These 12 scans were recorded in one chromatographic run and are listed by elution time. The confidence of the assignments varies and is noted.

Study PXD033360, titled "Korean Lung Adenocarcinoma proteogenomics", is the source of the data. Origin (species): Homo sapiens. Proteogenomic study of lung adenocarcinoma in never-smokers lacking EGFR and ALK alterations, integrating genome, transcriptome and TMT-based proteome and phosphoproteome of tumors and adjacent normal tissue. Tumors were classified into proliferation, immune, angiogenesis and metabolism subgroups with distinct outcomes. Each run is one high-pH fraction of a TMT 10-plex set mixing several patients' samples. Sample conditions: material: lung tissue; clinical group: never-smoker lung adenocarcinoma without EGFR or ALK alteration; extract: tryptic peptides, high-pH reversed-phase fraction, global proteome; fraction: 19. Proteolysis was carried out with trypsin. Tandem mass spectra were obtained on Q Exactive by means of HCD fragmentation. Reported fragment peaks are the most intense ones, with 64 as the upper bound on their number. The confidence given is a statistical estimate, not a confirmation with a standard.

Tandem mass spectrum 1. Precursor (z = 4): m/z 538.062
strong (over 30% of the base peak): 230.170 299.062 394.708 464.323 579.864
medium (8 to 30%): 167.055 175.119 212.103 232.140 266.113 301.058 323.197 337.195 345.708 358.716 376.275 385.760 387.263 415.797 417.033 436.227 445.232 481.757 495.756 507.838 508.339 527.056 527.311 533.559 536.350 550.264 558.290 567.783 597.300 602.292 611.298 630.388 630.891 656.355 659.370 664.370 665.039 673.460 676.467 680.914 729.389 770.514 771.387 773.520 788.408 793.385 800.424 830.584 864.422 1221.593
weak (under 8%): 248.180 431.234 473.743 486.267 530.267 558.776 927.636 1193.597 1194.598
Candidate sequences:
1. (+229.16)-RASEDTTSGSPPK(+229.16)K(+229.16) as its M+1 isotope - 0.99
Mods: a TMT 6/10/11-plex tag on the N-terminus, a TMT 6/10/11-plex tag on K13 and a TMT 6/10/11-plex tag on K14
Calculated monoisotopic mass: 2147.2155 Da
Protein match: Apoptosis inhibitor 5 (API5, Q9BZZ5)
Protein positions: 455-468
Measured neutral mass: 2148.219 Da (M+1 peak)
Fragment annotation:
* 394.708 = b5²⁺
* 464.323 = y4²⁺
* 230.170 = tag ion
* 579.864 = y7²⁺
* 536.350 = y6²⁺
* 415.797 = y3²⁺
* 376.275 = y1
* 680.914 = y9²⁺
* 788.408 = b5
* 771.387 = b5-NH3
* 533.559 = parent-NH3⁴⁺
* 567.783 = b9²⁺
* 602.292 = b10-H2O²⁺
* 656.355 = b4-NH3
* 527.311 = b3-NH3
* 337.195 = b4²⁺
* 830.584 = y3
* 495.756 = b7²⁺
* 445.232 = b6²⁺
* 611.298 = b10²⁺
* 630.891 = y8²⁺ isotope
* 508.339 = y5²⁺ isotope
* 507.838 = y5²⁺
* 1221.593 = b10
* 630.388 = y8²⁺
* 436.227 = b6-H2O²⁺
* 1194.598 = a10 isotope
* 1193.597 = a10
* 927.636 = y4
* 530.267 = b8-H2O²⁺
* 558.776 = b9-H2O²⁺

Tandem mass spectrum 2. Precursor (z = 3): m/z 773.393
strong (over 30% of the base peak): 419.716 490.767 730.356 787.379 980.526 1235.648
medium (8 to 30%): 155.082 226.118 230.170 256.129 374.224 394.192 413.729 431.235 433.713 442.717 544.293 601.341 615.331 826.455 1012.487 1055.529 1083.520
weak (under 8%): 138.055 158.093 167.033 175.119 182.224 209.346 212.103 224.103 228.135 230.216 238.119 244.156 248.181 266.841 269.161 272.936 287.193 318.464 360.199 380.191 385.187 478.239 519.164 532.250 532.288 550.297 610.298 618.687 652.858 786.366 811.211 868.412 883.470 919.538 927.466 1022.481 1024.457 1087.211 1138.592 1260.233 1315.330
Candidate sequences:
1. (+229.16)-GSP(+15.99)GADGPAGAPGTPGPQGIAGQR - 0.75
Measured neutral mass: 2317.157 Da
Fragment annotation:
* 787.379 = b7
* 1235.648 = y13
* 980.526 = y10
* 730.356 = b6
* 490.767 = y10²⁺
* 615.331 = b5
* 1083.520 = b11
* 155.082 = int GP
* 413.729 = y8²⁺
* 1012.487 = b10
* 230.170 = tag ion
* 374.224 = b2
* 226.118 = int PQ
* 431.235 = y4
* 826.455 = y8
* 601.341 = y6
* 1055.529 = a11
* 256.129 = int PGT
* 544.293 = b4
* 883.470 = y9
* 532.288 = y11-H2O²⁺
* 238.119 = int PGT-H2O
* 1138.592 = y12
* 287.193 = b1
* 380.191 = int PGPQ
* 175.119 = y1
* 550.297 = int PGPQGI
* 360.199 = y3
* 158.093 = y1-NH3

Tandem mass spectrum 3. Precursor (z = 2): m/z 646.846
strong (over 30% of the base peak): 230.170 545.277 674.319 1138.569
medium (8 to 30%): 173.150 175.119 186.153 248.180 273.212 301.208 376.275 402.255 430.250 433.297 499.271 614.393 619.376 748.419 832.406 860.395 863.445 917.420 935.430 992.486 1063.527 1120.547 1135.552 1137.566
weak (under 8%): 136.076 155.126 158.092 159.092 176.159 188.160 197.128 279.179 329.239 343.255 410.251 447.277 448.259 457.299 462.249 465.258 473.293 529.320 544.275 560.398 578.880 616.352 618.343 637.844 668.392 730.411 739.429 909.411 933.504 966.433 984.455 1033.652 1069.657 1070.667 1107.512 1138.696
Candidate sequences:
1. (+229.16)-AEDEWGK(+229.16) - 0.99
Mods: a TMT 6/10/11-plex tag on the N-terminus and a TMT 6/10/11-plex tag on K7
Calculated monoisotopic mass: 1291.6814 Da
Protein match: Ferritin light chain (FTL, P02792)
Protein positions: 86-92
Measured neutral mass: 1291.677 Da
Fragment annotation:
* 230.170 = tag ion
* 545.277 = b3
* 674.319 = b4
* 748.419 = y4
* 433.297 = y2
* 619.376 = y3
* 376.275 = y1
* 430.250 = b2
* 301.208 = b1
* 992.486 = y6
* 832.406 = a5
* 863.445 = y5
* 273.212 = a1
* 860.395 = b5
* 402.255 = a2
* 917.420 = b6
* 730.411 = y4-H2O
* 637.844 = parent-H2O²⁺
* 159.092 = imm(W)

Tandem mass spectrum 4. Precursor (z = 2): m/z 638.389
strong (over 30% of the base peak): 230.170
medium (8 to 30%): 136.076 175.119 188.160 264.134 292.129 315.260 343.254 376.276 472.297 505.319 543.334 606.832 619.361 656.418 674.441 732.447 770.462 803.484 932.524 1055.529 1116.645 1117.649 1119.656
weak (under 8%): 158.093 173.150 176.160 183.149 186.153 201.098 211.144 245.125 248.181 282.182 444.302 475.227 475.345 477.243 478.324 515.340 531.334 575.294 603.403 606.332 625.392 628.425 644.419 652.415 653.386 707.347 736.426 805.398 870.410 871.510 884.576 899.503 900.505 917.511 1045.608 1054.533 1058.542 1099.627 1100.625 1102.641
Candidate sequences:
1. (+229.16)-IEALNEK(+229.16) as its M+1 isotope - 0.99
Mods: a TMT 6/10/11-plex tag on the N-terminus and a TMT 6/10/11-plex tag on K7
Calculated monoisotopic mass: 1273.7647 Da
Protein match: Spectrin alpha chain, erythrocytic 1 (SPTA1, P02549)
Protein positions: 1903-1909
Measured neutral mass: 1274.763 Da (M+1 peak)
Fragment annotation:
* 230.170 = tag ion
* 472.297 = b2
* 376.276 = y1
* 315.260 = a1
* 543.334 = b3
* 343.254 = b1
* 619.361 = y3
* 656.418 = b4
* 803.484 = y5
* 932.524 = y6
* 505.319 = y2
* 732.447 = y4
* 770.462 = b5
* 444.302 = a2
* 900.505 = b6 isotope
* 515.340 = a3
* 899.503 = b6
* 871.510 = a6
* 628.425 = a4

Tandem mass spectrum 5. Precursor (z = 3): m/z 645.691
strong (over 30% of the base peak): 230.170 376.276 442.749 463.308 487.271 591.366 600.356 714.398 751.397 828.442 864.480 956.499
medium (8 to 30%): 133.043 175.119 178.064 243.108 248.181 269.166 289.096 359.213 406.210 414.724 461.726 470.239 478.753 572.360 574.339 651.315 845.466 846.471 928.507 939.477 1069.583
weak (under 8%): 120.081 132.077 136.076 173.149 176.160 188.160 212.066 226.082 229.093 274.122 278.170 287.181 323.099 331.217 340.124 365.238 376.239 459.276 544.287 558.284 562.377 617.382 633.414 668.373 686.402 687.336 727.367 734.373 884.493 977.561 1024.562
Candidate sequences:
1. (+229.16)-EQLNNQILC(+57.02)QSK(+229.16) as its M+2 isotope - 0.99
Mods: a TMT 6/10/11-plex tag on the N-terminus, carbamidomethylation on C9 and a TMT 6/10/11-plex tag on K12
Calculated monoisotopic mass: 1932.0504 Da
Protein match: Unconventional myosin-Vb (MYO5B, Q9ULV0)
Protein positions: 1032-1043
Measured neutral mass: 1934.051 Da (M+2 peak)
Fragment annotation:
* 463.308 = y2
* 487.271 = b2
* 230.170 = tag ion
* 376.276 = y1
* 751.397 = y4
* 956.499 = b6
* 600.356 = b3
* 591.366 = y3
* 864.480 = y5
* 714.398 = b4
* 828.442 = b5
* 359.213 = b1
* 574.339 = y3-NH3
* 572.360 = a3
* 846.471 = y5-H2O
* 928.507 = a6
* 133.043 = imm(C(cam))
* 470.239 = int QLNN
* 939.477 = b6-NH3
* 289.096 = int C(+57.02)Q
* 1069.583 = b7
* 243.108 = int NQ
* 459.276 = a2
* 229.093 = int NN
* 274.122 = int LC(+57.02)
* 977.561 = y6
* 734.373 = y4-NH3
* 331.217 = a1
* 287.181 = y3-H2O²⁺
* 686.402 = a4

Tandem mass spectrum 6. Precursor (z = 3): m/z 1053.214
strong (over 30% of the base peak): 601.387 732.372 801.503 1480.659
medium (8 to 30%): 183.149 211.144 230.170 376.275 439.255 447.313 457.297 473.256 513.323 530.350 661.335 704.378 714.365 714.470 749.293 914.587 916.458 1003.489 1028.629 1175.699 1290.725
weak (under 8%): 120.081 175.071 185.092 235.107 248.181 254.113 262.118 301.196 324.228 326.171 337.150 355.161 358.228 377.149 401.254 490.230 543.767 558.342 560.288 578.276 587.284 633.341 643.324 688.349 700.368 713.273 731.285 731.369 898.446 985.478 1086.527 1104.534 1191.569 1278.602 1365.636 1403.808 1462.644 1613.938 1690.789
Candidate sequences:
1. (+229.16)-QDSTAPSSTSSSDPILDFNISLAM(+15.99)AK(+229.16) - 0.90
Mods: a TMT 6/10/11-plex tag on the N-terminus, oxidation on M24 and a TMT 6/10/11-plex tag on K26
Calculated monoisotopic mass: 3156.5902 Da
Protein match: Na(+)/H(+) exchange regulatory cofactor NHE-RF1 (NHERF1, O14745)
Protein positions: 306-331
Measured neutral mass: 3156.620 Da
Fragment annotation:
* 732.372 = b5
* 801.503 = y6-CH4SO
* 1480.659 = b13
* 601.387 = y4-CH4SO
* 661.335 = b4
* 183.149 = int PI-CO
* 230.170 = tag ion
* 439.255 = int DPIL
* 473.256 = b2
* 447.313 = y2
* 714.470 = y5-CH4SO
* 211.144 = int PI
* 914.587 = y7-CH4SO
* 1028.629 = y8-CH4SO
* 704.378 = a5
* 916.458 = b7
* 1290.725 = y10-CH4SO
* 530.350 = y3-CH4SO
* 376.275 = y1
* 1175.699 = y9-CH4SO
* 714.365 = b5-H2O
* 1003.489 = b8
* 1104.534 = b9
* 1403.808 = y11-CH4SO
* 560.288 = b3
* 643.324 = b4-H2O
* 985.478 = b8-H2O
* 358.228 = b1
* 1191.569 = b10
* 633.341 = a4
* 1462.644 = b13-H2O
* 262.118 = int FN
* 1086.527 = b9-H2O
* 1365.636 = b12
* 185.092 = int PS
* 1278.602 = b11
* 120.081 = imm(F)
* 490.230 = int LDFN
* 1690.789 = b15
* 324.228 = int PIL
* 1613.938 = y13-CH4SO
* 700.368 = int PILDFN
* 326.171 = int DPI
* 898.446 = b7-H2O
* 175.071 = int SS

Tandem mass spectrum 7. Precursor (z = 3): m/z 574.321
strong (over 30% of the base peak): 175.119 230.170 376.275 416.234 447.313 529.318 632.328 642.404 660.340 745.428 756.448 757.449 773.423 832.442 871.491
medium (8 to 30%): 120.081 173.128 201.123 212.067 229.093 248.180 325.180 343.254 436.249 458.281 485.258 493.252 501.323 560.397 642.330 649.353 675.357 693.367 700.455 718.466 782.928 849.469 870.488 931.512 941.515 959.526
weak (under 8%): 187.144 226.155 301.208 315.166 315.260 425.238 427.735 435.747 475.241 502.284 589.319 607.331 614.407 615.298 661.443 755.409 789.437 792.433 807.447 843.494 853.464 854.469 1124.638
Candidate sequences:
1. (+229.16)-LDDSLVSIFGNRR - 0.99
Mods: a TMT 6/10/11-plex tag on the N-terminus
Calculated monoisotopic mass: 1719.9471 Da
Protein match: Peroxiredoxin-5, mitochondrial (PRDX5, P30044)
Protein positions: 165-177
Measured neutral mass: 1719.941 Da
Fragment annotation:
* 660.340 = b4
* 416.234 = y7-H2O²⁺
* 773.423 = b5
* 230.170 = tag ion
* 175.119 = y1
* 632.328 = y5-NH3
* 832.442 = y7-NH3
* 745.428 = a5
* 458.281 = b2
* 485.258 = y4-NH3
* 120.081 = imm(F)
* 642.330 = b4-H2O
* 941.515 = b7-H2O
* 649.353 = y5
* 959.526 = b7
* 931.512 = y8-NH3
* 325.180 = y5²⁺
* 849.469 = y7
* 343.254 = b1
* 425.238 = y7²⁺
* 475.241 = int FGNR
* 315.260 = a1
* 755.409 = b5-H2O
* 502.284 = y4

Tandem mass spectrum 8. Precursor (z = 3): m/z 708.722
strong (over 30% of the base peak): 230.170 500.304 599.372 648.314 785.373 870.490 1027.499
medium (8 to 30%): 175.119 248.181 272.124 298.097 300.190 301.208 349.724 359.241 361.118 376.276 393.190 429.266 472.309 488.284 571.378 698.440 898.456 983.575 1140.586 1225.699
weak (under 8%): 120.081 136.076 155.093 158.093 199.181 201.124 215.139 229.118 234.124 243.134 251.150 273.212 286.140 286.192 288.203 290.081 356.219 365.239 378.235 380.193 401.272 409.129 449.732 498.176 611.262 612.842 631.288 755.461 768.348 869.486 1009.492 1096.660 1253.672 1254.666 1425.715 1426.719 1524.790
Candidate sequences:
1. (+229.16)-AQAVVGDLLELHC(+57.02)EALR as its M+1 isotope - 0.99
Mods: a TMT 6/10/11-plex tag on the N-terminus and carbamidomethylation on C13
Calculated monoisotopic mass: 2122.1408 Da
Protein match: Fc receptor-like protein 5 (FCRL5, Q96RD9)
Protein positions: 668-684
Measured neutral mass: 2123.144 Da (M+1 peak)
Fragment annotation:
* 870.490 = b7
* 599.372 = b4
* 500.304 = b3
* 648.314 = y5
* 785.373 = y6
* 230.170 = tag ion
* 1027.499 = y8
* 429.266 = b2
* 983.575 = b8
* 898.456 = y7
* 393.190 = y6²⁺
* 175.119 = y1
* 698.440 = b5
* 272.124 = int VGD
* 1140.586 = y9
* 361.118 = int C(+57.02)EA
* 359.241 = y3
* 571.378 = a4
* 472.309 = a3
* 488.284 = y4
* 301.208 = b1
* 298.097 = int HC(+57.02)
* 1225.699 = b10
* 755.461 = b6
* 251.150 = int LH
* 243.134 = int LE
* 273.212 = a1
* 215.139 = int LE-CO
* 158.093 = y1-NH3
* 1426.719 = y12 isotope
* 498.176 = int HC(+57.02)EA
* 768.348 = y6-NH3
* 1096.660 = b9
* 1425.715 = y12
* 1009.492 = y8-H2O
* 201.124 = int DL-CO
* 1524.790 = y13
* 380.193 = int ELH
* 631.288 = y5-NH3
* 356.219 = int LLE
* 401.272 = a2
* 449.732 = y7²⁺
* 288.203 = y2
* 1254.666 = y10 isotope
* 1253.672 = y10
* 290.081 = int C(+57.02)E
* 229.118 = int DL
* 286.140 = int GDL

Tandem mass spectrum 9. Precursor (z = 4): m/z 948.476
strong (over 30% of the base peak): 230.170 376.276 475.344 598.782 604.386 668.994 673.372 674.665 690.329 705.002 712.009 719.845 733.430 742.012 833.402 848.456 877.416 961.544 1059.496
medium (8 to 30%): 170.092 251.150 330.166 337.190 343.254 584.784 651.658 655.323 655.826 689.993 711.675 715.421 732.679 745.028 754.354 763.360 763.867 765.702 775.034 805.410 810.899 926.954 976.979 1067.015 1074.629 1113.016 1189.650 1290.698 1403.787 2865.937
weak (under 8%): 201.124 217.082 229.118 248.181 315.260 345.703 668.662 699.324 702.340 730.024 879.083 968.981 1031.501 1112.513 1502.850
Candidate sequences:
1. (+229.16)-ITNDC(+57.02)PEHLESIDVM(+15.99)C(+57.02)QVLTDLIDEEVK(+229.16) as its M+1 isotope - 0.98
Mods: a TMT 6/10/11-plex tag on the N-terminus, carbamidomethylation on C5, oxidation on M15, carbamidomethylation on C16 and a TMT 6/10/11-plex tag on K28
Calculated monoisotopic mass: 3788.8564 Da
Protein match: Lysophospholipase-like protein 1 (LYPLAL1, Q5VWZ2)
Protein positions: 83-110
Measured neutral mass: 3789.875 Da (M+1 peak)
Fragment annotation:
* 376.276 = y1
* 848.456 = y5
* 673.372 = b4
* 475.344 = y2
* 877.416 = b13²⁺
* 598.782 = b8²⁺
* 733.430 = y4
* 230.170 = tag ion
* 1059.496 = b7
* 719.845 = b10²⁺
* 604.386 = y3
* 833.402 = b5
* 961.544 = y6
* 1290.698 = y9
* 926.954 = b14²⁺
* 754.354 = b11-H2O²⁺
* 1189.650 = y8
* 655.826 = b9²⁺ isotope
* 1403.787 = y10
* 343.254 = b1
* 1074.629 = y7
* 763.867 = b11²⁺ isotope
* 655.323 = b9²⁺
* 763.360 = b11²⁺
* 805.410 = a5
* 715.421 = y4-H2O
* 810.899 = b12-H2O²⁺
* 330.166 = int LES
* 251.150 = int HL
* 229.118 = int ID
* 217.082 = int ES
* 1031.501 = a7
* 1502.850 = y11
* 315.260 = a1
* 201.124 = int SI

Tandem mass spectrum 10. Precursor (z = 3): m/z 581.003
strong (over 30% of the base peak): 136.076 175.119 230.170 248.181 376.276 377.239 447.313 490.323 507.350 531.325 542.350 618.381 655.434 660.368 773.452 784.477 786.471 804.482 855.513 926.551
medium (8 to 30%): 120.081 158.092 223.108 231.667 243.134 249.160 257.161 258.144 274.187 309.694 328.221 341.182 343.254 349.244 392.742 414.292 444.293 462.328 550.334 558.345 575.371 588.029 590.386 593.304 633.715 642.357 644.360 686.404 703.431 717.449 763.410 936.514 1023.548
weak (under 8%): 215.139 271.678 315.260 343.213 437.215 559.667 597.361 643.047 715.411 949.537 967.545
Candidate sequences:
1. (+229.16)-FIQVSYLESGIVR as its M+1 isotope - 0.99
Mods: a TMT 6/10/11-plex tag on the N-terminus
Calculated monoisotopic mass: 1738.9821 Da
Protein match: Unconventional myosin-IXb (MYO9B, Q13459)
Protein positions: 299-311
Measured neutral mass: 1739.987 Da (M+1 peak)
Fragment annotation:
* 618.381 = b3
* 490.323 = b2
* 136.076 = imm(Y)
* 377.239 = b1
* 660.368 = y6
* 531.325 = y5
* 230.170 = tag ion
* 175.119 = y1
* 786.471 = b5-H2O
* 773.452 = y7
* 804.482 = b5
* 717.449 = b4
* 936.514 = y8
* 444.293 = y4
* 257.161 = y2-NH3
* 1023.548 = y9
* 349.244 = a1
* 462.328 = a2
* 120.081 = imm(F)
* 243.134 = int LE
* 590.386 = a3
* 642.357 = y6-H2O
* 158.092 = y1-NH3
* 274.187 = y2
* 258.144 = int SGI
* 967.545 = b6
* 215.139 = int LE-CO
* 949.537 = b6-H2O

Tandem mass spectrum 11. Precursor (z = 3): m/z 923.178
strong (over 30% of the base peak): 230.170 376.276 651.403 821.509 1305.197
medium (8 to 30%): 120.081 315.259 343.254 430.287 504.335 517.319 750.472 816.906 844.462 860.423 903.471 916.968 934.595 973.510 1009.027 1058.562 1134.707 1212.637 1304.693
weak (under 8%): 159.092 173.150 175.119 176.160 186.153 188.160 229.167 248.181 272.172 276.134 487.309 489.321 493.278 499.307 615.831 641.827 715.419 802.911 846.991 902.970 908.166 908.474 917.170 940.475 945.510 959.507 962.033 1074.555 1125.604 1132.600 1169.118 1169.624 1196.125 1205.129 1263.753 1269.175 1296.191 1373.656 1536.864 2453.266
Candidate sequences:
1. (+229.16)-ISSPTETERC(+57.02)IESLIAVFQK(+229.16) as its M+1 isotope - 0.99
Mods: a TMT 6/10/11-plex tag on the N-terminus, carbamidomethylation on C10 and a TMT 6/10/11-plex tag on K20
Calculated monoisotopic mass: 2765.5039 Da
Protein match: Protein S100-A11 (S100A11, P31949)
Protein positions: 4-23
Measured neutral mass: 2766.512 Da (M+1 peak)
Fragment annotation:
* 230.170 = tag ion
* 651.403 = y3
* 376.276 = y1
* 821.509 = y5
* 343.254 = b1
* 504.335 = y2
* 315.259 = a1
* 1009.027 = b16²⁺
* 750.472 = y4
* 973.510 = b15²⁺
* 430.287 = b2
* 517.319 = b3
* 1212.637 = y19²⁺
* 916.968 = b14²⁺
* 844.462 = b6
* 934.595 = y6
* 860.423 = b13²⁺
* 120.081 = imm(F)
* 1058.562 = b17²⁺
* 816.906 = b12²⁺
* 1134.707 = y8
* 1074.555 = b8
* 1169.624 = y18²⁺ isotope
* 1125.604 = y17²⁺
* 846.991 = y12²⁺
* 615.831 = b9²⁺
* 1263.753 = y9
* 489.321 = a3
* 487.309 = y2-NH3
* 945.510 = b7
* 962.033 = y14²⁺
* 715.419 = b5
* 1169.118 = y18²⁺
* 276.134 = int FQ
* 917.170 = parent-NH3³⁺
* 1373.656 = b10-NH3
* 1196.125 = b19²⁺
* 499.307 = b3-H2O
* 1536.864 = y11

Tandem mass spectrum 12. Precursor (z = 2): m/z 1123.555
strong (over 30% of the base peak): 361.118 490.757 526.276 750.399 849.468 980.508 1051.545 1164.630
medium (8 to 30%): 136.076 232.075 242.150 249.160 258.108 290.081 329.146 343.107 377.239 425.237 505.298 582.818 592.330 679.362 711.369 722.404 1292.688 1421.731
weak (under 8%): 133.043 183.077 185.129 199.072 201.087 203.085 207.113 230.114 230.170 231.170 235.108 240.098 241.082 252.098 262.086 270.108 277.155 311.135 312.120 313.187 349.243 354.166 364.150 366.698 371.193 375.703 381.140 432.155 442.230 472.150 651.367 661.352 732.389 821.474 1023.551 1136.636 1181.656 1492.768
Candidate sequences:
1. (+229.16)-FQSSAVMALQEAC(+57.02)EAYLV - 0.99
Mods: a TMT 6/10/11-plex tag on the N-terminus and carbamidomethylation on C13
Calculated monoisotopic mass: 2245.0962 Da
Protein match: Histone H3.1 (H3C1, P68431)
Protein positions: 85-102
Measured neutral mass: 2245.095 Da
Fragment annotation:
* 849.468 = b6
* 1051.545 = b8
* 980.508 = b7
* 750.399 = b5
* 1164.630 = b9
* 361.118 = int EAC(+57.02)
* 290.081 = int C(+57.02)E
* 258.108 = int QE
* 679.362 = b4
* 1292.688 = b10
* 136.076 = imm(Y)
* 505.298 = b2
* 242.150 = int LQ
* 329.146 = int QEA
* 592.330 = b3
* 1421.731 = b11
* 343.107 = int EAC(+57.02)-H2O
* 232.075 = int AC(+57.02)
* 722.404 = a5
* 377.239 = b1
* 249.160 = int YL-CO
* 371.193 = int LQE
* 230.170 = tag ion
* 821.474 = a6
* 133.043 = imm(C(cam))
* 732.389 = b5-H2O
* 442.230 = int ALQE
* 1492.768 = b12
* 661.352 = b4-H2O
* 311.135 = int QEA-H2O
* 262.086 = int C(+57.02)E-CO
* 201.087 = int EA
* 185.129 = int AL
* 235.108 = int AY
* 240.098 = int QE-H2O
* 277.155 = int YL
* 651.367 = a4
* 313.187 = int ALQ
* 432.155 = int AC(+57.02)EA
* 231.170 = y2
* 203.085 = int MA
* 1136.636 = a9
* 1023.551 = a8
* 183.077 = int EA-H2O
* 207.113 = int AY-CO
* 230.114 = int QE-CO
* 349.243 = a1
* 364.150 = int EAY